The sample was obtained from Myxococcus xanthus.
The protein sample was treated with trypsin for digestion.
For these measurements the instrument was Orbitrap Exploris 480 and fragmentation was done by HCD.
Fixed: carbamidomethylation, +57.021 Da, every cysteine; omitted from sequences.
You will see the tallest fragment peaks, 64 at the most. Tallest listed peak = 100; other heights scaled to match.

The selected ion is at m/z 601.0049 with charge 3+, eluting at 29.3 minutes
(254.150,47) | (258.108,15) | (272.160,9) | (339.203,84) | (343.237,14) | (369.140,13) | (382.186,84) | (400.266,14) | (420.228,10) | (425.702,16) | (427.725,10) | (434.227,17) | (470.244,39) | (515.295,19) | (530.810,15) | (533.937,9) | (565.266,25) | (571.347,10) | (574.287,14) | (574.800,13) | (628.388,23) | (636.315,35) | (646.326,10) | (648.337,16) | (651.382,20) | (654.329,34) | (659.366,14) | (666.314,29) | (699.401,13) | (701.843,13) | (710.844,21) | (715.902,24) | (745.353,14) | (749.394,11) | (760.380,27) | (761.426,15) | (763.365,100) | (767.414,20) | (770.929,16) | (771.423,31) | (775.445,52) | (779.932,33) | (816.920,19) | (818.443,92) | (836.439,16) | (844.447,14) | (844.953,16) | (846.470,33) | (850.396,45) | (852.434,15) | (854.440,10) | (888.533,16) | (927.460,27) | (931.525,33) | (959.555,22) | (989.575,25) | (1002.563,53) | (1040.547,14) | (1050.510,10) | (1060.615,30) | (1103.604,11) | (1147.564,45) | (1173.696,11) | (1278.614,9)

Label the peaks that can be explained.
int EGA (258.108); y3+ (400.266); y4+ (515.295); y9++ (530.810); y12++ (651.382); y13++ (715.902); y14-H2O++ (770.929); y14-NH3++ (771.423); y6+ (775.445); y14++ (779.932); y15++ (844.447); y15++ iso1 (844.953); y7+ (888.533); y8+ (989.575); y9+ (1060.615); y10+ (1173.696)

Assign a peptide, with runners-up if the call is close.
LEQEGAIATLFIDRPK
How sure: 0.90
Probable co-eluting peptide: AIPIQMPSLSPTMTEGK, 3+, precursor 600.97. Ions: y4+ (434.227); y5+ (565.266); y6+ (666.314); y7+ (763.365); y8+ (850.396); y10+ (1050.510); y11+ (1147.564); y12+ (1278.614)